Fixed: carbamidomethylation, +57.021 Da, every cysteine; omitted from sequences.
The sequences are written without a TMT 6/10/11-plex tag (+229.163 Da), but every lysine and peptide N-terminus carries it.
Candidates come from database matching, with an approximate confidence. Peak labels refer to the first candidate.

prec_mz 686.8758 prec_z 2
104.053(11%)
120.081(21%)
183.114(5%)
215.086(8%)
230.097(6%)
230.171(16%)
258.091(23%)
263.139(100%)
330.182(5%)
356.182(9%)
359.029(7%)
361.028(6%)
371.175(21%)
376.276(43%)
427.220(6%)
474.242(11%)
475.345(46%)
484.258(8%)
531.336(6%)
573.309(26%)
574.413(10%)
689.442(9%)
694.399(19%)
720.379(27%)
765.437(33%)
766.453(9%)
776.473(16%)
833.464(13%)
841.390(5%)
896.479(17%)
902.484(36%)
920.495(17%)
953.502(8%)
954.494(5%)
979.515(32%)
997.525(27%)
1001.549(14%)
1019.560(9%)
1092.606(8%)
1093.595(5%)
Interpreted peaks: y2 at 263.139, b3 at 531.336, b4 at 694.399, b5 at 765.437, b6 at 896.479, b7 at 997.525, b7-H2O at 979.515, b8-H2O at 1092.606, immonium M at 104.053, immonium F at 120.081, intact tag at 230.171
Possible sequences: {"LTSYAMTIPF": "near certain"}
Molecular formula: C62[13C]4H102N11[15N]O17S
Precursor mass error: +4.3 ppm
Explained intensity: 41%
Backbone bonds with an ion: 6 of 9
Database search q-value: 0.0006
Source protein: Trifunctional enzyme subunit alpha, mitochondrial (Hadha, Q64428)
Precursor neutral mass: 1371.737 Da
Specificity: one end was not made by the enzyme
Residues whose order the peaks leave open: L1-S3, P9-F10

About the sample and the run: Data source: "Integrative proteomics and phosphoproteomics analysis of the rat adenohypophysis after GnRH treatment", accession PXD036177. Sample: Rattus norvegicus. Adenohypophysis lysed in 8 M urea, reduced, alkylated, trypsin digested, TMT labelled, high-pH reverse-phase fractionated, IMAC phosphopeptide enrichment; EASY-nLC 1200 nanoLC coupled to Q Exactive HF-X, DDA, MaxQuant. Sample conditions: material: adenohypophysis; multiplexed conditions: negative control and GnRH (gonadorelin) treated. Protein digestion was performed with trypsin. Fragmented by HCD.